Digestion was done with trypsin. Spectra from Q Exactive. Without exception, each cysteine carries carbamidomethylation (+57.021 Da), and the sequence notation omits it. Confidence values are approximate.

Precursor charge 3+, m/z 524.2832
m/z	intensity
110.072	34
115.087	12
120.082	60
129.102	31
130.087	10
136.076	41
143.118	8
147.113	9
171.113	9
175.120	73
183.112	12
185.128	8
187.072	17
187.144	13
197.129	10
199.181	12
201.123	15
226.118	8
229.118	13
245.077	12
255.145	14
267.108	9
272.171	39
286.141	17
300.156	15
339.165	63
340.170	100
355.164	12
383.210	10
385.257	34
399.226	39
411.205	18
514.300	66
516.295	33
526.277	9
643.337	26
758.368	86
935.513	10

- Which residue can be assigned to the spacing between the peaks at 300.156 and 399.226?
  It works out to 99.070, which fits valine (V) (residue mass 99.068).

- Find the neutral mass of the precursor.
  Evaluating 3 × (m/z − 1.00728) gives 1569.828 Da.

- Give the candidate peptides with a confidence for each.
  * IGEVLSTLDEELPR	confident

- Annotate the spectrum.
  143.118 is a2, 171.113 is b2, 175.120 is y1, 183.112 is int. LS-H2O, 187.072 is int. GE, 201.123 is int. LS, 229.118 is int. EV, 245.077 is int. DE, 255.145 is y2-NH3, 272.171 is y2, 286.141 is int. GEV, 300.156 is b3, 385.257 is y3, 399.226 is b4, 514.300 is y4, 643.337 is y5, 758.368 is y6

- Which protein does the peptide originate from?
  Peptidase M20 (Pden_1823, A1B326), residues 7 to 20.

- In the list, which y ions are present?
  y1, y2, y3, y4, y5 and y6.

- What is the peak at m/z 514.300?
  The peak at m/z 514.300 is y4: the last 4 residues (ELPR), charge 1+.